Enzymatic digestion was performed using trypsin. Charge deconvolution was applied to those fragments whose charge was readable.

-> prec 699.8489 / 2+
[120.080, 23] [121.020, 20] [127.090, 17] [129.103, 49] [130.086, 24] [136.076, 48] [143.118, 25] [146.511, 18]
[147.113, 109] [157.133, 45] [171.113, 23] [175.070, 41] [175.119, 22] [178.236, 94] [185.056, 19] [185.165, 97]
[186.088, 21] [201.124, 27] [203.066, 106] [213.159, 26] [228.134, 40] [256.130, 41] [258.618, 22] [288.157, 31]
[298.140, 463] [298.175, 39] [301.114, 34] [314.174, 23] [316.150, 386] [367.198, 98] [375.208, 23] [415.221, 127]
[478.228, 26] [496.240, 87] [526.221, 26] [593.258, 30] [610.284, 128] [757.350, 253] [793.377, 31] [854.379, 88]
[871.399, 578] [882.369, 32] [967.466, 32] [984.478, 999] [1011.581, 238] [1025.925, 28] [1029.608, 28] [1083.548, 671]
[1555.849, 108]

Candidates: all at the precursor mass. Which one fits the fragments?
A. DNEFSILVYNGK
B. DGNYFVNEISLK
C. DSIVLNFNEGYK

Choice C (DSIVLNFNEGYK). Per candidate, the matched b and y ions number 1 for A, 1 for B and 11 for C.

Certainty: 0.99
Identified fragments:
147.113  y1
367.198  y3
496.240  y4
610.284  y5
757.350  y6
871.399  y7
984.478  y8
1083.548  y9
203.066  b2
316.150  b3
415.221  b4
129.103  y1-18
130.086  y1-17
478.228  y4-18
593.258  y5-17
185.056  b2-18
298.140  b3-18
175.070  a2
288.157  a3
185.165  int(IV-28)
201.124  int(SI)
213.159  int(IV)
228.134  int(LN)
301.114  int(NEG)
120.080  imm(F)
136.076  imm(Y)